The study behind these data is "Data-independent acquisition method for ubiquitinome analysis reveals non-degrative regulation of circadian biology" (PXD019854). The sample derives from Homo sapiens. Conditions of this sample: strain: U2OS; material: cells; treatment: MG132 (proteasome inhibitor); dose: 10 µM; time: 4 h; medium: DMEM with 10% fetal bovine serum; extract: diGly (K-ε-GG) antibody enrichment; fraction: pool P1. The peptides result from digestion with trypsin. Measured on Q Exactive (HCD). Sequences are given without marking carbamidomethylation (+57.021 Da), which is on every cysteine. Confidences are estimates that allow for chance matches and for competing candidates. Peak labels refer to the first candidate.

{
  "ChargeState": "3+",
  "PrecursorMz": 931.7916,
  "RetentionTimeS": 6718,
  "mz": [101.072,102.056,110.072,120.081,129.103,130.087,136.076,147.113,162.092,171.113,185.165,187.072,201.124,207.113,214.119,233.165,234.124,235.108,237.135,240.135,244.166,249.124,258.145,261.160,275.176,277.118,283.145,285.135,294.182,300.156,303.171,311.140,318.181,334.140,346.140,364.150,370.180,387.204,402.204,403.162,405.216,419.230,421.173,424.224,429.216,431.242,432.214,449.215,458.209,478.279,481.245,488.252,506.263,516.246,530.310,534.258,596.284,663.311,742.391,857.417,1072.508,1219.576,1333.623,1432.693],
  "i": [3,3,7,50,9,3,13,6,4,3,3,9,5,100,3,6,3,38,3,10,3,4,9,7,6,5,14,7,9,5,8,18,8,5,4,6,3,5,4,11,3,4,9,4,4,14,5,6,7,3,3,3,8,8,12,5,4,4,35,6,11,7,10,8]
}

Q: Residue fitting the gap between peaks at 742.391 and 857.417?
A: The two peaks differ by 115.026; this matches aspartate (D), residue mass 115.027.

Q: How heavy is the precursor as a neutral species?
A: Applying (m/z − 1.00728) × 3 yields 2792.353 Da.

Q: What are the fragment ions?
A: 101.07 [imm(Q)] | 102.06 [imm(E)] | 110.07 [imm(H)] | 120.08 [imm(F)] | 129.10 [y1-H2O] | 130.09 [y1-NH3] | 136.08 [imm(Y)] | 147.11 [y1] | 171.11 [internal-GL] | 187.07 [internal-EG] | 201.12 [internal-SI] | 207.11 [a2] | 214.12 [internal-VN] | 233.17 [internal-LF-CO] | 235.11 [b2] | 237.14 [internal-VH] | 240.14 [internal-LGS-H2O] | 249.12 [internal-FE-CO] | 258.15 [internal-LGS] | 261.16 [internal-LF] | 277.12 [internal-FE] | 283.15 [internal-FY-CO] | 285.14 [internal-HF] | 294.18 [y2] | 300.16 [internal-EGL] | 311.14 [internal-FY] | 318.18 [internal-GLF] | 334.14 [internal-FEG] | 346.14 [b3-H2O] | 364.15 [b3] | 403.16 [b4-H2O] | 405.22 [internal-FLGS] | 421.17 [b4] | 424.22 [internal-LFY] | 429.22 [y7++] | 431.24 [y3] | 449.22 [internal-PDVH] | 458.21 [internal-FYF] | 481.25 [internal-GLFY] | 506.26 [a5] | 516.25 [b5-H2O] | 530.31 [y4] | 534.26 [b5] | 596.28 [internal-PDVHF] | 663.31 [b6-H2O] | 742.39 [y6] | 857.42 [y7] | 1072.51 [y9] | 1219.58 [y10] | 1333.62 [y11] | 1432.69 [y12]

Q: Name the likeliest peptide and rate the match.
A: SFEGLFYFLGSIVNFSQDPDVHFK - 0.99